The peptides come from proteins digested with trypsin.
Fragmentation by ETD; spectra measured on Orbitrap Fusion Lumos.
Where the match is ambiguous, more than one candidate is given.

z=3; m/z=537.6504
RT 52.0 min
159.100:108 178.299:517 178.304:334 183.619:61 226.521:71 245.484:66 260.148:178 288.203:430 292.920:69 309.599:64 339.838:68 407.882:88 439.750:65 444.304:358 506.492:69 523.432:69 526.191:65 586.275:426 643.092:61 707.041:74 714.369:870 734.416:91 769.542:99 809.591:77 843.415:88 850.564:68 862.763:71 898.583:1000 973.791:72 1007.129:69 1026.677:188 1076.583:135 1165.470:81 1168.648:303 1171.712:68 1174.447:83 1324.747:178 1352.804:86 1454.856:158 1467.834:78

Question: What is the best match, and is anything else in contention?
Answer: KAARVIIEKYYTR (0.99)

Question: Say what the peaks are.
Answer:
- 159.10: z1
- 260.15: z2
- 288.20: c3
- 444.30: c4
- 586.28: z4
- 714.37: z5
- 769.54: c7
- 843.42: z6
- 898.58: c8
- 1026.68: c9
- 1168.65: z9
- 1324.75: z10
- 1352.80: c11
- 1467.83: z12+1

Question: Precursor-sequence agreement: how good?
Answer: From the calculated m/z, 537.6507, an error of -0.6 ppm follows.

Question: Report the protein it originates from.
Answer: Small ribosomal subunit protein eS17 (RPS17, P08708), residues 11 to 23.